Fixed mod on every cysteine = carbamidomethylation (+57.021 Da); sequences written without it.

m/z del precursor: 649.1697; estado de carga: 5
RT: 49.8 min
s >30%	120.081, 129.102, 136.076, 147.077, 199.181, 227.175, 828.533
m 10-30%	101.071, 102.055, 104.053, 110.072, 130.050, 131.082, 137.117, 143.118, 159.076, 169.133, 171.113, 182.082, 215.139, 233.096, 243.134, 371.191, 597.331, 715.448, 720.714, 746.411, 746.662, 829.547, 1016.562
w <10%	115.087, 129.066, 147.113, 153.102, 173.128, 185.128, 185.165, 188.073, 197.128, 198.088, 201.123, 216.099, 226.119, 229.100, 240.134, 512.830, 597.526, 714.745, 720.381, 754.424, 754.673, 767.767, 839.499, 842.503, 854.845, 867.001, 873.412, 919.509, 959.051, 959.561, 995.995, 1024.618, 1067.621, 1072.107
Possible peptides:
* LILEQMQKDPQALSEHLKNPVIAQKIQK with an M+1 precursor 85%
* something unlisted 15%
Elemental formula: C144H246N40O42S
Monoisotopic mass: 3239.8064 Da
Explained intensity: 41%
Bond coverage: 8 of 27
Precursor neutral mass: 3240.812 Da (M+1 peak)
Marked peaks:
- y1, 147.113
- y6, 715.448
- y7, 828.533
- y9²⁺, 512.830
- y15²⁺, 867.001
- y17²⁺, 959.051
- y19³⁺, 714.745
- b2, 227.175
- y1-H2O, 129.102
- b13-NH3²⁺, 746.411
- a2, 199.181
- internal LEQ, 371.191
- Imm-Q, 101.071
- Imm-E, 102.055
- Imm-M, 104.053
- Imm-H, 110.072
- y17²⁺ iso1, 959.561

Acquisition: Material from Homo sapiens was analysed. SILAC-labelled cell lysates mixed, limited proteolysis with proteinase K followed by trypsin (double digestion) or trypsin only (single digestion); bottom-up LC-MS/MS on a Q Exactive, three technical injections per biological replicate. Proteins were cut into peptides with trypsin. Ion dissociation was performed by HCD.